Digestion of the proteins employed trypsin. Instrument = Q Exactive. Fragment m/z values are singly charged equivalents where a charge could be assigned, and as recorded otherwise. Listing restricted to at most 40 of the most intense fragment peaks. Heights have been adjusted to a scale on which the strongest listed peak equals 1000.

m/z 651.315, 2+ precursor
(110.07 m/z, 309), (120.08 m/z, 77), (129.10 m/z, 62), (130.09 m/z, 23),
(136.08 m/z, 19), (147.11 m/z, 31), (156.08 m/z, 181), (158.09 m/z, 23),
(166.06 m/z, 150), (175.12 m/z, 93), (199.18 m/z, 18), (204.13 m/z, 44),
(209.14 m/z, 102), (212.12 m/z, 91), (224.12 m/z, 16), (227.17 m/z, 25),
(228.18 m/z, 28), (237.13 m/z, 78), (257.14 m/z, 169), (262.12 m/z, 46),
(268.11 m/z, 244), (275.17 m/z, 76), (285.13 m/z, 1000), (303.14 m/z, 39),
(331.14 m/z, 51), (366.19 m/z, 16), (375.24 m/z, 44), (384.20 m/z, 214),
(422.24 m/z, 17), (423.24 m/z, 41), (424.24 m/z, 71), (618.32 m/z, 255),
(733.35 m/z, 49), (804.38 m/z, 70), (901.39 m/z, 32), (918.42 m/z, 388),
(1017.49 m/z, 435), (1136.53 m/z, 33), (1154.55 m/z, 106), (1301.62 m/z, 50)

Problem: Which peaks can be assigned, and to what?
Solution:
- 175.12: y1 +R
- 618.32: y6
- 733.35: y7 +D
- 804.38: y8 +A
- 918.42: y9 +N
- 1017.49: y10 +V
- 1154.55: y11 +H
- 285.13: b2 +FH
- 384.20: b3 +V
- 158.09: y1-NH3
- 901.39: y9-NH3
- 1136.53: y11-H2O
- 366.19: b3-H2O
- 257.14: a2
- 1301.62: prec
- 209.14: internal-HV-CO
- 237.13: internal-HV
- 110.07: imm(H)
- 120.08: imm(F)

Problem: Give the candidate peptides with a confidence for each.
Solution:
#1 FHVNADGSLGER	0.99

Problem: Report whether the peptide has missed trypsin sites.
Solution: None.